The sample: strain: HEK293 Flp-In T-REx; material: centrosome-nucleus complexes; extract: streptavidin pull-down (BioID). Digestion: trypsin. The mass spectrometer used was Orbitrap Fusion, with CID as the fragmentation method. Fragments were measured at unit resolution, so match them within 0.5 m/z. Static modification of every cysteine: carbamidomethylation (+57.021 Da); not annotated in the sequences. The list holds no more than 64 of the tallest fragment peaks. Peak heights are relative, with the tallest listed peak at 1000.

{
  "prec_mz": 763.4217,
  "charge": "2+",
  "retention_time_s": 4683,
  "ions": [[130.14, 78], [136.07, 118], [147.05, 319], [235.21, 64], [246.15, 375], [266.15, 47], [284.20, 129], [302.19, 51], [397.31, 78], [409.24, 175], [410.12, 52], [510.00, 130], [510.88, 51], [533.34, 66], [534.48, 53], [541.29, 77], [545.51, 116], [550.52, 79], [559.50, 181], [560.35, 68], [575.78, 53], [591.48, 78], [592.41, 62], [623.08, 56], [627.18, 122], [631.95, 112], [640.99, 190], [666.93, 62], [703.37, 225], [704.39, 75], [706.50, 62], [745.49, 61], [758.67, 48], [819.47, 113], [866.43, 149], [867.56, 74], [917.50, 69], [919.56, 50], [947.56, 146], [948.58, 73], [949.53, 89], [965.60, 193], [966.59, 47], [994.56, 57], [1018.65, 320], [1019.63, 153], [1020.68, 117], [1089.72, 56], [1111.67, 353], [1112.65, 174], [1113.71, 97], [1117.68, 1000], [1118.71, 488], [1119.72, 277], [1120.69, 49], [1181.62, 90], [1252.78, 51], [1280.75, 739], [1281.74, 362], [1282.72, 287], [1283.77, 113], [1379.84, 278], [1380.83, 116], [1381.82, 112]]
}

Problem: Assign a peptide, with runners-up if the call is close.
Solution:
#1 VTTLPGHIQAVYVQ (99%)

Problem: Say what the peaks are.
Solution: 130.14 [y(1)-NH3]; 136.07 [Y immonium]; 147.05 [y(1)]; 246.15 [y(2)]; 284.20 [b(3)-H2O]; 302.19 [b(3)]; 397.31 [b(4)-H2O]; 409.24 [y(3)]; 410.12 [y(3) isotope]; 510.00 [b(10)++]; 541.29 [a(6)]; 559.50 [b(11)++]; 640.99 [b(12)++]; 706.50 [b(7)]; 819.47 [b(8)]; 919.56 [a(9)]; 947.56 [b(9)]; 948.58 [b(9) isotope]; 1018.65 [b(10)]; 1019.63 [b(10) isotope]; 1089.72 [a(11)]; 1111.67 [y(10)]; 1112.65 [y(10) isotope]; 1117.68 [b(11)]; 1118.71 [b(11) isotope]; 1252.78 [a(12)]; 1280.75 [b(12)]; 1281.74 [b(12) isotope]; 1379.84 [b(13)]; 1380.83 [b(13) isotope]